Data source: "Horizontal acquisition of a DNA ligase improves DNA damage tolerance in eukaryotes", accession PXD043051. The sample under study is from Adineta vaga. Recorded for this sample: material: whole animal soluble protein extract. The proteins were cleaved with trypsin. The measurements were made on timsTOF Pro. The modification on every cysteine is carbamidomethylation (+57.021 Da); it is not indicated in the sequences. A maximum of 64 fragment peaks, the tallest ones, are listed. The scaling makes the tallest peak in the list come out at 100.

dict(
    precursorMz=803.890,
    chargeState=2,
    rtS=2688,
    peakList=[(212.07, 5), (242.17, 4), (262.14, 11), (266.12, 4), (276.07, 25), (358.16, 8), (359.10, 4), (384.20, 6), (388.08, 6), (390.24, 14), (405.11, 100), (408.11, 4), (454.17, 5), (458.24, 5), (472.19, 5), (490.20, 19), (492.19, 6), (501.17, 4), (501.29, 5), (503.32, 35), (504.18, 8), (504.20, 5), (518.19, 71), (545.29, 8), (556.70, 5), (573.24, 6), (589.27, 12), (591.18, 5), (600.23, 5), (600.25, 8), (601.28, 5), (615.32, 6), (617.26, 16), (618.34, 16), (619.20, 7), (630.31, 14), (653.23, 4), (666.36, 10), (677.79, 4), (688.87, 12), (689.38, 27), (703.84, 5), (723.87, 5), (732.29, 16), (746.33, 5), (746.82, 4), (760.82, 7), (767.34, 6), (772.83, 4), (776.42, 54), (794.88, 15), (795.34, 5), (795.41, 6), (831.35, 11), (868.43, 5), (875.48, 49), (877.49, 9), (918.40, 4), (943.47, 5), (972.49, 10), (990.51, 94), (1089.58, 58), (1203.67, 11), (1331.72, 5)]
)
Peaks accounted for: 262.14 -> y2, 390.24 -> y3, 503.32 -> y4, 618.34 -> y5, 689.38 -> y6, 776.42 -> y7, 875.48 -> y8, 990.51 -> y9, 1089.58 -> y10, 545.29 -> y10^2, 1331.72 -> y12, 666.36 -> y12^2, 723.87 -> y13^2, 276.07 -> b2, 405.11 -> b3, 518.19 -> b4, 617.26 -> b5, 732.29 -> b6, 831.35 -> b7, 918.40 -> b8, 972.49 -> y9-H2O, 490.20 -> a4, 589.27 -> a5, 794.88 -> precursor-H2O^2, 358.16 -> int(DEL)
Rank 1: CDELVDVSADIKDK [0.99]
PTMs: only the fixed ones
Monoisotopic mass: 1605.7556 Da
Matched intensity: 75%
Bond coverage: 12 of 13
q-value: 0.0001